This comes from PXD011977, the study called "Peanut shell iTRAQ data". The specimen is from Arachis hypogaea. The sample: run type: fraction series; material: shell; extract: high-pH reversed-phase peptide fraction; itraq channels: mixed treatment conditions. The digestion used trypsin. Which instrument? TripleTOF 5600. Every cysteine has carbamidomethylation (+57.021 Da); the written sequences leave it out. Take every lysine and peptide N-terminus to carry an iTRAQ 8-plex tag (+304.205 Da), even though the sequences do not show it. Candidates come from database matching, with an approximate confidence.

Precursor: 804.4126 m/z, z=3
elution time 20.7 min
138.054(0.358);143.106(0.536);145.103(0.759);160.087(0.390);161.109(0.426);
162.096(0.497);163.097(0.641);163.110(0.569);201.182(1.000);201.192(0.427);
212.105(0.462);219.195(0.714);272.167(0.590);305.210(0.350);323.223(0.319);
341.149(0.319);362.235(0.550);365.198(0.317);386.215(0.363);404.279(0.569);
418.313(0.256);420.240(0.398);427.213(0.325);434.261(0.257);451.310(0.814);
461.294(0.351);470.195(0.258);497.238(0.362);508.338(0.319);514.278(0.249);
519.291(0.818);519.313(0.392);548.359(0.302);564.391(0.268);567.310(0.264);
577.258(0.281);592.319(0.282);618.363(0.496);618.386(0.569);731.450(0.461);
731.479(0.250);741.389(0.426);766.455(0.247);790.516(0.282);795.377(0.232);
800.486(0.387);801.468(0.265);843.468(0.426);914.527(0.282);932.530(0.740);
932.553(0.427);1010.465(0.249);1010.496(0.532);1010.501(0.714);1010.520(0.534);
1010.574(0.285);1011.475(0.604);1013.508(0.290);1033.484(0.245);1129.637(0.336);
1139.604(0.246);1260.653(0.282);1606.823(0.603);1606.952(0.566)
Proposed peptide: VDVLSNPNEEPGDNLQNPR (very high)
Modified residues: only the fixed ones
Precursor error: +5.3 ppm
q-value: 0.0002
Neutral mass: 2410.216 Da
Explained peaks: 272.167 is y2, 386.215 is y3, 514.278 is y4, 741.389 is y6, 1010.501 is y9, 404.279 is b1, 519.313 is b2, 618.386 is b3, 731.450 is b4, 932.530 is b6, 497.238 is y4-NH3, 800.486 is b5-H2O, 914.527 is b6-H2O, 305.210 is cleaved tag